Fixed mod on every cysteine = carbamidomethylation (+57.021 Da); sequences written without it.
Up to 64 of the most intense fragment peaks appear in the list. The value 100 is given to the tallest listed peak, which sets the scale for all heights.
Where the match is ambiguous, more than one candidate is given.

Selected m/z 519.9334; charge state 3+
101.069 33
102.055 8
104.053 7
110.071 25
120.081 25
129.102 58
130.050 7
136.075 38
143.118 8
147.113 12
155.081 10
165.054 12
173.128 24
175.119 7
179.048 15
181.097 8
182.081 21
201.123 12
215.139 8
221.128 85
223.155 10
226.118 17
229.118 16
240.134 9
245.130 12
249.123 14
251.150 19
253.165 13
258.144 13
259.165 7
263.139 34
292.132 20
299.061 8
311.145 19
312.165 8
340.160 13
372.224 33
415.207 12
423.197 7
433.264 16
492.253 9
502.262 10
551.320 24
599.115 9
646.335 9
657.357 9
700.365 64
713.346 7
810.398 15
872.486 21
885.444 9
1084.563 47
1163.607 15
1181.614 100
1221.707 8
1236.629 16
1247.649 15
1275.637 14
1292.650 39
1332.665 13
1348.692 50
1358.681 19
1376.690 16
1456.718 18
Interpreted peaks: 147.113 is y1 +K, 372.224 is y3 +PQ, 657.357 is y6 +DGL, 872.486 is y8 +SK, 1084.563 is y10 +PD, 1181.614 is y11 +P, 249.123 is b2 +TF, 129.102 is y1-H2O, 258.144 is y2-NH3, 1163.607 is y11-H2O, 1292.650 is y12-NH3, 646.335 is y12-H2O 2+, 221.128 is a2, 120.081 is Imm-F
Possible peptides: {"TFQPPDSKDGLPQK": 0.99}
PTMs: none
Formula: C69H108N18O23
Calculated mass: 1556.7835 Da
Cleavages seen: 7 of 13
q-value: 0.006

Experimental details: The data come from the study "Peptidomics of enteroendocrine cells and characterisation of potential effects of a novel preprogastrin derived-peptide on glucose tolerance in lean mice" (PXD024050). Organism(s): Mus musculus. There was no protease digestion in this experiment. The instrument was Q Exactive.